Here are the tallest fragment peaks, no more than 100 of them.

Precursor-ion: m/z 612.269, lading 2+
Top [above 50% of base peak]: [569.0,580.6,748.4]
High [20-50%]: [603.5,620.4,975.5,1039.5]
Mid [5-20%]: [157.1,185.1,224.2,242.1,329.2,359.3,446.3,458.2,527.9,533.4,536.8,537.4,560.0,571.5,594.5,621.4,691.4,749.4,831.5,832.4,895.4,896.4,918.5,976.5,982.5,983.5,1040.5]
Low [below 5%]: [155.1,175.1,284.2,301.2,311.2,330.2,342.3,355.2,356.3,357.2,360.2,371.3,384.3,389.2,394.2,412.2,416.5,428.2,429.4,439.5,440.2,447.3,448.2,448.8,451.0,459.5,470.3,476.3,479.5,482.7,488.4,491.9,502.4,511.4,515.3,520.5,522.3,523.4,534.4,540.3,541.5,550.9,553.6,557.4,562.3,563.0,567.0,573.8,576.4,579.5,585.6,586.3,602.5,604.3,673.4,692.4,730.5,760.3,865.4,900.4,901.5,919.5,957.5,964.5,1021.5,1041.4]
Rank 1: SPGSM(ox)GASSSPSR, firm
Elemental formula: C46H78N16O21S | Calculated monoisotopic mass: 1222.5248 Da
Labelled peaks: y12^2+ = 569.0, y8 = 748.4, y6 = 620.4, y11 = 1039.5, precursor-H2O^2+ = 603.5, y8 M+1 = 749.4, y9 = 895.4, a2 or y1-H2O = 157.1, y11 M+1 = 1040.5, y10 = 982.5, y7 = 691.4, y5 = 533.4, b2 = 185.1, b3 = 242.1, y3 = 359.3, y12-H2O^2+ = 560.0, y6 M+1 = 621.4, y4 = 446.3, b4 = 329.2, b3-H2O = 224.2, y9 M+1 = 896.4, b5-H2O = 458.2, y10 M+1 = 983.5, b5 = 476.3, b4-H2O = 311.2, b7-H2O = 586.3, y7 M+1 = 692.4, y3-NH3 = 342.3, y10^2+ = 491.9, a4 = 301.2, y5 M+1 = 534.4, y11^2+ = 520.5, y1 = 175.1, y4 M+1 = 447.3, y3 M+1 = 360.2

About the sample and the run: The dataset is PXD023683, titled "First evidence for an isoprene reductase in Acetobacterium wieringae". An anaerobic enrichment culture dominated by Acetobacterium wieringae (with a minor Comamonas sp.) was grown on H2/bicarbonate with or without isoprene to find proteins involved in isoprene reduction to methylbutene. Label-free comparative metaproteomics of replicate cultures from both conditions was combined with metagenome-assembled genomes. Protein cleavage by trypsin. Setup: Orbitrap Fusion Lumos, HCD. Low-resolution MS/MS; allow 0.5 m/z on fragment masses.